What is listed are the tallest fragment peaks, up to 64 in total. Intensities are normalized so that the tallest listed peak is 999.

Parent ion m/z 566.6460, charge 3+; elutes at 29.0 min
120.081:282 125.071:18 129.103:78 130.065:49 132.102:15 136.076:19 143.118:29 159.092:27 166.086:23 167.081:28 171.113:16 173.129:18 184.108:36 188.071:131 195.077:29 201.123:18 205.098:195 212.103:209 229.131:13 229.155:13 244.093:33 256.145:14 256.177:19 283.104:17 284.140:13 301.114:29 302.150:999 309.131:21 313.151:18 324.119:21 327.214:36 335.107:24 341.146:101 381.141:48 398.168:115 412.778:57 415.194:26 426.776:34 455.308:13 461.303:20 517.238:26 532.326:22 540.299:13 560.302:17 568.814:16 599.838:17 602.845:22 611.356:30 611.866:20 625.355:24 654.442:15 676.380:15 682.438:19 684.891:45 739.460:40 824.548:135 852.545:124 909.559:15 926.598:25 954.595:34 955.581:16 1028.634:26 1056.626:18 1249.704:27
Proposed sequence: RVAKGGIGLPNEGFPW (99%)
PTMs: none | Precursor mass error: +6.6 ppm | Share of listed intensity explained: 71% | Bonds covered: 10 of 15 | Observed mass: 1696.916 Da | Residues whose order the peaks leave open: R1-V2, G5-I7, P10-N11, E12-G13
Annotation: 120.081 -> Imm-F, 143.118 -> int(VA-CO), 159.092 -> Imm-W, 171.113 -> int(VA), 184.108 -> int(PN-CO), 205.098 -> y1, 212.103 -> int(PN), 244.093 -> int(NE), 256.177 -> b2, 283.104 -> int(NEG-H2O), 284.140 -> y2-H2O, 301.114 -> int(NEG), 302.150 -> y2, 327.214 -> b3, 341.146 -> int(PNE), 398.168 -> int(PNEG), 426.776 -> b9²⁺, 455.308 -> b4, 532.326 -> b11²⁺, 625.355 -> b13²⁺, 654.442 -> a7, 682.438 -> b7, 739.460 -> b8, 824.548 -> a9, 852.545 -> b9, 1249.704 -> b13

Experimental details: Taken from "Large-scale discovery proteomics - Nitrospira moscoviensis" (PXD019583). The sample comes from Nitrospira moscoviensis. Experimental condition: strain: M-1; genome: NZ_CP011801.1; material: cells; medium: NOB mineral salts medium with nitrite; setting: membrane bioreactor, steady state; extract: membrane protein fraction (DDM solubilised). The protein sample was treated with chymotrypsin for digestion. The instrument used was Q Exactive.